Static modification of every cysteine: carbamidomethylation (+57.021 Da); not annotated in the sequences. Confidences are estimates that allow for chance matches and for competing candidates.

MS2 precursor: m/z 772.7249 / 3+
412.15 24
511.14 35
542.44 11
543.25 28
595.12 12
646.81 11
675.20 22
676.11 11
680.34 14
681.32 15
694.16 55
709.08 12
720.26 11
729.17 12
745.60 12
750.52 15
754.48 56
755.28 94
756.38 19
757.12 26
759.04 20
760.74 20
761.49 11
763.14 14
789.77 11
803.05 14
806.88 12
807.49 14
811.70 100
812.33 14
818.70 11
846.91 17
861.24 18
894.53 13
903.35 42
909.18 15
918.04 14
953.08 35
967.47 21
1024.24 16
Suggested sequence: SPPTVLVICGPGNNGGDGLVCAR[Label:13C(6)] [fairly confident]
Modifications: a heavy SILAC label on R23; Formula: C90[13C]6H160N30O32S2; Monoisotopic mass: 2315.1458 Da; Error: +3.1 ppm; Bonds covered: 10 of 22; Protein's organism: Mus musculus; Observed mass: 2315.153 Da; Residues the ladder does not order: S1-V5, G10-G16, C21-R23
Annotation:
y16²⁺ 811.70
y15²⁺ 755.28
b7 694.16
b19²⁺ 903.35
y4 511.14
b20²⁺ 953.08
y3 412.15
y14²⁺ 675.20
b9 or y19²⁺ 967.47
b16²⁺ 760.74
y17²⁺ 861.24
b18²⁺ 846.91
y6 681.32
b8 807.49
y18²⁺ 918.04
b19-H2O²⁺ 894.53
b6 595.12
b17²⁺ 818.70
y13²⁺ or b13²⁺ 646.81

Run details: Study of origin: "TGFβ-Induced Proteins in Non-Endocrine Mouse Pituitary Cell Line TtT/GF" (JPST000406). Species sampled: Mus musculus. Sample details: strain: TtT/GF; material: cultured cells; silac mix: vehicle (light) and SB431542 TGFβ receptor I inhibitor (heavy); fraction: fraction 10. The protease used was trypsin. Acquisition instrument: LTQ Orbitrap. Expect fragment mass errors of up to 0.5 m/z.